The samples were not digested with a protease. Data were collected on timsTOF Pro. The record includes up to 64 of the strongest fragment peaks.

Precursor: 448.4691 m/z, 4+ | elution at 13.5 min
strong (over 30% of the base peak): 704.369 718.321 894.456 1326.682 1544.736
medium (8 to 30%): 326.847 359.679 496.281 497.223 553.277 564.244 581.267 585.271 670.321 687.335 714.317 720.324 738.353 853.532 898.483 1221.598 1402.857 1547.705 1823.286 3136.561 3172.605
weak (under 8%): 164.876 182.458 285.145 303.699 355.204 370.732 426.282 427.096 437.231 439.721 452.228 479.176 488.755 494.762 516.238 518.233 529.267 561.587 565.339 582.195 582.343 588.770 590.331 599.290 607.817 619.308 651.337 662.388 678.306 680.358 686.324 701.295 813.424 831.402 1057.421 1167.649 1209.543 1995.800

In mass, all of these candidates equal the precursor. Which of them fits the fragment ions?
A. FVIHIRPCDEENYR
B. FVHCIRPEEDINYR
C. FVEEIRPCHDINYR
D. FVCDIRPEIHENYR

D, FVCDIRPEIHENYR.

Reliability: confident
Annotation: 452.228 -> y(3), 581.267 -> y(4), 718.321 -> y(5), 529.267 -> y(8) 2+, 1326.682 -> y(10), 1544.736 -> y(12), 831.402 -> b(7), 670.321 -> b(11) 2+, 564.244 -> y(4)-NH3, 701.295 -> y(5)-NH3, 720.324 -> int. PEIHEN